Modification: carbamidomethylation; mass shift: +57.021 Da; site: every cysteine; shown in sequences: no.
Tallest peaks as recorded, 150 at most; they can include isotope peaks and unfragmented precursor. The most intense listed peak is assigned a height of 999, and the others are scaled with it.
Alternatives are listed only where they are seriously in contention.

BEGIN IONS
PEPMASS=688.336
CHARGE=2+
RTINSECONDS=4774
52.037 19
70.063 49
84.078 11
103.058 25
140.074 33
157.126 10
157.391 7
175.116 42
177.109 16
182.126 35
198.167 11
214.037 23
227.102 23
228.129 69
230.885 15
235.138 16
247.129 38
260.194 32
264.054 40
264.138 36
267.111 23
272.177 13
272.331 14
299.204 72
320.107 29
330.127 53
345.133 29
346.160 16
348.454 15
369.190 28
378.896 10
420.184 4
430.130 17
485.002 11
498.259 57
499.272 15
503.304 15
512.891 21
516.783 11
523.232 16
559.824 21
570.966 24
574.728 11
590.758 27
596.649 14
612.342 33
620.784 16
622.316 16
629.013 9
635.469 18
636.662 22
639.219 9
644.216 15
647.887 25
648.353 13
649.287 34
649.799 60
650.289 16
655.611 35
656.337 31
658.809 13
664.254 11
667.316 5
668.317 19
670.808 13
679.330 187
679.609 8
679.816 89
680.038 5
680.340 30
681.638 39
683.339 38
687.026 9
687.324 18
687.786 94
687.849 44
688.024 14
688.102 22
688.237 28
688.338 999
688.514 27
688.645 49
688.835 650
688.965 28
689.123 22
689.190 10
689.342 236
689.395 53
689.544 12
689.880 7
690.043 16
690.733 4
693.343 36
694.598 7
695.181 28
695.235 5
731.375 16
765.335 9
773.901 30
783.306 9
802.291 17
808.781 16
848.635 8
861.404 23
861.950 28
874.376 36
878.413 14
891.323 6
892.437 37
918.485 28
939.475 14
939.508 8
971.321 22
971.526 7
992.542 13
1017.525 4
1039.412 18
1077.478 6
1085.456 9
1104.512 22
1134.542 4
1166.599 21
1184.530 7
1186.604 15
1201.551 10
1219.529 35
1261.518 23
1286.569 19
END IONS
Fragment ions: no ion series assigned
Hits: unidentified
Measured neutral mass: 1374.657 Da

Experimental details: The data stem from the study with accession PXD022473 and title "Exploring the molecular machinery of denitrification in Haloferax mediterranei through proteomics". Organism of origin: Haloferax mediterranei ATCC 33500. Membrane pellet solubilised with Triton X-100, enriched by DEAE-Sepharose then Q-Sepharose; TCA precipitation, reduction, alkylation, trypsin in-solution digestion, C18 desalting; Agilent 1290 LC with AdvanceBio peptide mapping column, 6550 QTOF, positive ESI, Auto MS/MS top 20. Experimental condition: strain: R-4 (ATCC 33500); material: membrane fraction (detergent micelles); genotype: wild type; treatment: anaerobic with 50 mM nitrate (denitrifying); time: 6 days anaerobic incubation; medium: 20% salt water with 0.5% yeast extract; extract: Triton X-100 solubilised membrane proteins; method: reversed-phase peptide LC, positive ESI QTOF, Auto MS/MS. Cleavage enzyme: trypsin. Peptide fragmentation: CID.